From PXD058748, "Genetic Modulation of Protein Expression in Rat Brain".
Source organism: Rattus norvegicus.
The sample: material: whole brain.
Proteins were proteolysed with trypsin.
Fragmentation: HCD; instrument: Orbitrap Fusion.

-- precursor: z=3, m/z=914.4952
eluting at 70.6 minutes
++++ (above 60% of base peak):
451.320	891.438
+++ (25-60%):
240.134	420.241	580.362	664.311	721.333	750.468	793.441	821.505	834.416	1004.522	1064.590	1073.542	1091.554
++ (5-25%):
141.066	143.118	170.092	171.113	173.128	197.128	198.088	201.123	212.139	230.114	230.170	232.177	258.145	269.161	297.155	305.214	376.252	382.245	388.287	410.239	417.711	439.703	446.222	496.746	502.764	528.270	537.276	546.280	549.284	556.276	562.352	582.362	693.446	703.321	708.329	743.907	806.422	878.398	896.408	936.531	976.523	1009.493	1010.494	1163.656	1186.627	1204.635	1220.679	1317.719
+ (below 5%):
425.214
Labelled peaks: 143.118 [internal GL-CO] | 171.113 [internal GL] | 173.128 [internal IS-CO] | 201.123 [internal IS] | 240.134 [internal GIS-H2O] | 258.145 [internal GIS] | 305.214 [intact tag] | 420.241 [b1] | 451.320 [y1] | 549.284 [b2] | 562.352 [y2-H2O] | 580.362 [y2] | 664.311 [b3] | 693.446 [y3] | 703.321 [b4-H2O] | 721.333 [b4] | 750.468 [y4] | 806.422 [a5] | 821.505 [y5] | 834.416 [b5] | 891.438 [b6] | 936.531 [y6] | 976.523 [a7] | 1004.522 [b7] | 1064.590 [y8] | 1073.542 [b8-H2O] | 1091.554 [b8] | 1163.656 [y9] | 1186.627 [b9-H2O] | 1204.635 [b9] | 1220.679 [y10] | 1317.719 [b10]
First choice: [TMTpro]-DEDGLGISIIGM[Oxidation]GVGADAGLEK[TMTpro] (confidence 90%)
Modified residues: a TMTpro tag on the N-terminus, oxidation on M12 and a TMTpro tag on K22 | Chemical formula: C105[13C]14H199N25[15N]4O41S | Calculated mass: 2740.4450 Da | Error: +6.8 ppm | Cleavages seen: 19 of 21 | Taxon: Rattus norvegicus | Order not shown by the fragments: G11-M12, G15-A16